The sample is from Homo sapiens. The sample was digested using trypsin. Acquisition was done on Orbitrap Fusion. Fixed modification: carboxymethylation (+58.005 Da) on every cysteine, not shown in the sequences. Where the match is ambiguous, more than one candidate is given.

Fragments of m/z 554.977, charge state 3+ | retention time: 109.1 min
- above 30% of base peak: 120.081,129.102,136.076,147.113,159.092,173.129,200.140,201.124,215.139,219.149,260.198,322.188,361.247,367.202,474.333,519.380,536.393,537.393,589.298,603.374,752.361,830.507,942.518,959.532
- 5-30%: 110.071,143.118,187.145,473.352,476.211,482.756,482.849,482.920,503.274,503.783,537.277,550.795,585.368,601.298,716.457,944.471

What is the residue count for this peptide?
A total of 15 residues.

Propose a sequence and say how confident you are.
LSTSTTIENIEITIK
Conf.: 0.99
Runners-up: none

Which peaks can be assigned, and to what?
y5 (603.374), y1-H2O (129.102), y1 (147.113), y7 (830.507), y8 (959.532), a2 (173.129), b2 (201.124), y4 (474.333), y3 (361.247), y8-NH3 (942.518), y2 (260.198), y6 (716.457), y5-H2O (585.368)